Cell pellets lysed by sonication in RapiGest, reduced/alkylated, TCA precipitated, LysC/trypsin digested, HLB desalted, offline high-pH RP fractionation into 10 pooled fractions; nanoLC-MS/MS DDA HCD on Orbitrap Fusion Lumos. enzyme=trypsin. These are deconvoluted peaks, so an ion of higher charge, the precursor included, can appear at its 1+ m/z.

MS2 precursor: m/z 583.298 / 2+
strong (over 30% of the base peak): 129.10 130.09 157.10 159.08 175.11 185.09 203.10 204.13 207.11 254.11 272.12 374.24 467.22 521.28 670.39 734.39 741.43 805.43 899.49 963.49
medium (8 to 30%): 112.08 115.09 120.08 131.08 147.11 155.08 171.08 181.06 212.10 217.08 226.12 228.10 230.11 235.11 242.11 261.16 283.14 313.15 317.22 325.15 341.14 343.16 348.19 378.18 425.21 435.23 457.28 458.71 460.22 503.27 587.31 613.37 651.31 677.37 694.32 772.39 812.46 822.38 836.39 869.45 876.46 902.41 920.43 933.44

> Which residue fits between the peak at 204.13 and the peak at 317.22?
A residue mass of 113.08, that of leucine or isoleucine (L/I), matches the observed gap of 113.09.

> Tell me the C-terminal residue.
Lysine [K].

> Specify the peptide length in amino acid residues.
Its length is 13 residues.

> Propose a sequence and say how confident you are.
{"TTSAAGGVM(ox)GLGK": "99%"}

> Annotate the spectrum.
130.09 y(1)-NH3; 175.11 a(2); 734.39 y(8); 203.10 b(2); 670.39 y(8)-CH4SO; 185.09 b(2)-H2O; 272.12 b(3)-H2O; 805.43 y(9); 129.10 y(1)-H2O; 741.43 y(9)-CH4SO; 899.49 y(11)-CH4SO; 159.08 internal SA; 157.10 internal GV; 374.24 y(4); 204.13 y(2); 963.49 y(11); 521.28 y(5); 131.08 internal SA-CO; 457.28 y(5)-CH4SO; 343.16 b(4)-H2O; 147.11 y(1); 812.46 y(10)-CH4SO; 677.37 y(7); 876.46 y(10); 212.10 internal SAA-H2O; 613.37 y(7)-CH4SO; 230.11 internal SAA; 317.22 y(3)

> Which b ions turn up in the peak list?
b2.

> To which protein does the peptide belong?
Large ribosomal subunit protein mL54 (LOC118279201, A0A2H1W8J4, Spodoptera frugiperda), residues 37 to 49 (other genes whose proteins hold it: 1).

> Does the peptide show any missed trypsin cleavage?
No missed sites.